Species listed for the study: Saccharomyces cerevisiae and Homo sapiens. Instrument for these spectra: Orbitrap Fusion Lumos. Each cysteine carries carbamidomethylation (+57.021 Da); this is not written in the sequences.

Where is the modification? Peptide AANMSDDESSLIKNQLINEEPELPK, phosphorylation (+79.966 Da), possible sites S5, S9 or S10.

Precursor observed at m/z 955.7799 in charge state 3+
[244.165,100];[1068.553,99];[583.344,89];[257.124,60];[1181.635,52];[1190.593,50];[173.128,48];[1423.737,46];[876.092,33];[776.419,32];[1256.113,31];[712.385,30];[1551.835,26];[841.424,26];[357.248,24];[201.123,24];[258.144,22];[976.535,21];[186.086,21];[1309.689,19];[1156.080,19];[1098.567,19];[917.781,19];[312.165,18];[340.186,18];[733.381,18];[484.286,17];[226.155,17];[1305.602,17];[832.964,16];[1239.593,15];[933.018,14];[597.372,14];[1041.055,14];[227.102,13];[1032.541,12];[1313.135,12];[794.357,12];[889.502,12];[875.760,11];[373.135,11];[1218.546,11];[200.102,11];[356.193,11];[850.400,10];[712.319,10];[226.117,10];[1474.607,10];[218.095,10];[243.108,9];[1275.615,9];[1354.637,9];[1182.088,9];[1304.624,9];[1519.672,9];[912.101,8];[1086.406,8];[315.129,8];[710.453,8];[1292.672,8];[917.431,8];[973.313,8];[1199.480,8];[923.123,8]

The position is S5, as in AANMS[+79.9663]DDESSLIKNQLINEEPELPK. Placement on S5 fits y17^2 at 976.535, y19^2 at 1098.567 and y20^2 at 1156.080; placement on S9 does not. S5 accounts for y17^2 at 976.535, y19^2 at 1098.567 and y20^2 at 1156.080, which S10 cannot do.

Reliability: 0.99
Interpreted peaks:
y2 244.165
y3 357.248
y5 583.344
y6 712.385
y7 841.424
y9 1068.553
y10 1181.635
y11 1309.689
y12 1423.737
y13 1551.835
y13^2 776.419
y14^2 832.964
y15^2 889.502
y16^2 933.018
y17^2 976.535
y18^2 1041.055
y19^2 1098.567
y20^2 1156.080
b3 257.124
y2-H2O 226.155
y11-NH3 1292.672
y18-NH3^2 1032.541
y21-H3PO4^2 1190.593
y22-H3PO4^2 1256.113
y23-H3PO4^2 1313.135
b16-H3PO4^2 850.400
prec-H3PO4^3 923.123
internal SL-CO 173.128
internal AN 186.086
internal SL 201.123
internal EP 227.102
internal NQ 243.108
internal PEL 340.186
internal NQL 356.193
internal NEE 373.135
internal IKNQ 484.286